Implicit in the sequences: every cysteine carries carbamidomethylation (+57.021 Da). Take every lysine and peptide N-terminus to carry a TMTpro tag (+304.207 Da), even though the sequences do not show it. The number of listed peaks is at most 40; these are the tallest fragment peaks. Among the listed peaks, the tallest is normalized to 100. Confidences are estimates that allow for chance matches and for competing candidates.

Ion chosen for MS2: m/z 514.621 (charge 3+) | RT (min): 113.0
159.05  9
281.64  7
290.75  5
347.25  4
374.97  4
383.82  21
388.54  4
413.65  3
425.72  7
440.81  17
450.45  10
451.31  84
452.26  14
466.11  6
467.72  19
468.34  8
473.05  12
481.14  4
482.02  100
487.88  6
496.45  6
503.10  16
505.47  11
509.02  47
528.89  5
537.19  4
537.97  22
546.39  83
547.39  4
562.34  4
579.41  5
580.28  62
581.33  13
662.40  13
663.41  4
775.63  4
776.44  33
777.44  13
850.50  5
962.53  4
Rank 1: DLENWEK (confident, 99%)
Chemical formula: C57[13C]14H110N12[15N]4O21; Theoretical neutral mass: 1540.8383 Da; Bonds covered: 4 of 6; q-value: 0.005; From protein: RNA polymerase II-associated protein 3 (RPAP3, Q9H6T3); Position in protein: 27-33; Measured neutral mass: 1540.841 Da; Stretches of unproven order: D1-E3
Matched peaks:
y1 451.31
y2 580.28
y2^2 290.75
y3^2 383.82
y4^2 440.81
b3 662.40
b4 776.44
b5 962.53
b5^2 482.02
b6^2 546.39
y5-18^2 496.45
b5-18^2 473.05
y5^2 or a2 505.47
precursor-18^3 509.02
immonium W 159.05
y1+i 452.26
y2+i 581.33
b3+i 663.41
b4+i 777.44

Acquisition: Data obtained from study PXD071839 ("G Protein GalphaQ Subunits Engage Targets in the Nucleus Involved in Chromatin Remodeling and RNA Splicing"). Sample from Homo sapiens. Experimental condition: strain: HEK293A; material: cells; extract: streptavidin pulldown of biotinylated proteins; multiplexed conditions: Galphaq(Q209L)-TurboID, Galphaq(wild type)-TurboID, TurboID-CaaX control. The digestion used trypsin. The measurements used Orbitrap Fusion as the mass spectrometer and CID for fragmentation. Low-resolution MS/MS; allow 0.5 m/z on fragment masses.